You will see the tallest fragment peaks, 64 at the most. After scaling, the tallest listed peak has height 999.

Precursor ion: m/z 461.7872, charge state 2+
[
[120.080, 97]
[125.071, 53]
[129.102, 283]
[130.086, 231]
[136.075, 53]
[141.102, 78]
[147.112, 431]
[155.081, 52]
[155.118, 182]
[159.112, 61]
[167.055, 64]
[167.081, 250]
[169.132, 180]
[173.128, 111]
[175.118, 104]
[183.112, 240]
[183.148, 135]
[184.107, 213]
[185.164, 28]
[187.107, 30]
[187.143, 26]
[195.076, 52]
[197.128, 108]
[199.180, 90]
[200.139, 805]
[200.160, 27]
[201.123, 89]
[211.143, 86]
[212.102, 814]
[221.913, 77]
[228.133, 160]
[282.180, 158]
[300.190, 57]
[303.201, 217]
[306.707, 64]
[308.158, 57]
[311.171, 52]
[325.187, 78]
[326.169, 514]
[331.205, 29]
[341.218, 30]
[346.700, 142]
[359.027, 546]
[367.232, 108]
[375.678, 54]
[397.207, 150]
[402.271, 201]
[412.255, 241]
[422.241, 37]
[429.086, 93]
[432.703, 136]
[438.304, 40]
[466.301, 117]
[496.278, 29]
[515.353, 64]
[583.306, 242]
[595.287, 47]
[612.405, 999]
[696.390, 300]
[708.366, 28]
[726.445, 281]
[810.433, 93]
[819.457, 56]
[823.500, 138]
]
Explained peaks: {"147.112": "y1", "303.201": "y3", "402.271": "y4", "515.353": "y5", "612.405": "y6", "306.707": "y6^2", "726.445": "y7", "823.500": "y8", "412.255": "y8^2", "197.128": "b2", "311.171": "b3", "129.102": "y1-18", "130.086": "y1-17", "169.132": "a2", "325.187": "internal NPI", "367.232": "internal PIVG", "422.241": "internal PNPI", "466.301": "internal PIVGV"}
Peptide: VPNPIVGVK (confidence 0.99)
Molecular formula: C43H75N11O11; Error: -5.3 ppm; Protein match: Poly(A) polymerase alpha (Papola, Q61183); Observed mass: 921.560 Da; Order not fixed by the main ion series: G7-V8

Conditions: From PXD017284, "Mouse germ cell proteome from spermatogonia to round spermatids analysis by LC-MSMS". Sample species: Mus musculus. Conditions of this sample: material: male germ cells; fraction: fraction 5. Proteolysis: trypsin. Fragmentation was carried out by HCD, with Q Exactive HF as the instrument.